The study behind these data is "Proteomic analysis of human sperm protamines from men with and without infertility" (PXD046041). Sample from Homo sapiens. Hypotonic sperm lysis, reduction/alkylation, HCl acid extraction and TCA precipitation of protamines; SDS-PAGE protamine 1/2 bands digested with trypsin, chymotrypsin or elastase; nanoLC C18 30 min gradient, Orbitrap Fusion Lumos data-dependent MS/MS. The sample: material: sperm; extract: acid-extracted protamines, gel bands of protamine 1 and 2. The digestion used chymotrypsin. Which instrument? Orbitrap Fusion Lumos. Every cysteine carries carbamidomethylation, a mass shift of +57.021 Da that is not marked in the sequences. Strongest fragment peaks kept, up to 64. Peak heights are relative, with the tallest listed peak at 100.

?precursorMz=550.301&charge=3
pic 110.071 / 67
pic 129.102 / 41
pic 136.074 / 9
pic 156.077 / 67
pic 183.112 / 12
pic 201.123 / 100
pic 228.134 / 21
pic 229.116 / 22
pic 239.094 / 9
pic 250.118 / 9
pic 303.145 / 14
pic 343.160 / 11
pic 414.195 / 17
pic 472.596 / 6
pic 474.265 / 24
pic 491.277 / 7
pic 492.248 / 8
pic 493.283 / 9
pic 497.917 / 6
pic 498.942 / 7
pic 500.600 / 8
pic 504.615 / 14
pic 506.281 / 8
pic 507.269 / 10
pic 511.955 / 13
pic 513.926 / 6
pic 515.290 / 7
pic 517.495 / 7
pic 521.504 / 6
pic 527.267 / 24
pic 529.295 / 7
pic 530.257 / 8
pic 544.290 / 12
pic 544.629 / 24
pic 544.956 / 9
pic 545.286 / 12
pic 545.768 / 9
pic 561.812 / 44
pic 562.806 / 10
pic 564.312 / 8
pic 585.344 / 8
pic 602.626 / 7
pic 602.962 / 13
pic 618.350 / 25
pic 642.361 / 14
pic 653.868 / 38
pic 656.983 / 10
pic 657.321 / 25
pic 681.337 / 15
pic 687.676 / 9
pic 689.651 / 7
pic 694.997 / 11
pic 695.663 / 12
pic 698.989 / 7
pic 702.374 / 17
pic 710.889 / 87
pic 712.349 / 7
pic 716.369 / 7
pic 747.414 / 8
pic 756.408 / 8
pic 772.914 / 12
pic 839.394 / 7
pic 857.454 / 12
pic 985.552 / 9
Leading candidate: DLNALHKTTKSQRH
How sure: 0.99
Elemental formula: C69H117N25O22 | Monoisotopic mass: 1647.8805 Da | Bond coverage: 9 of 13 | Protein's organism: Homo sapiens | Precursor neutral mass: 1647.881 Da | Cleavage: one end was not made by the enzyme
Matched peaks:
m/z 110.071: Imm-H
m/z 156.077: y1
m/z 201.123: a2
m/z 228.134: internal-LN
m/z 229.116: b2
m/z 343.160: b3
m/z 414.195: b4
m/z 474.265: y12+++
m/z 493.283: y8++
m/z 511.955: y13+++
m/z 527.267: y4
m/z 544.290: p-H2O+++
m/z 544.629: p-NH3+++
m/z 561.812: b10++
m/z 618.350: y10++
m/z 653.868: y11++
m/z 702.374: y12-NH3++
m/z 710.889: y12++
m/z 747.414: b13++
m/z 756.408: y6
m/z 857.454: y7
m/z 985.552: y8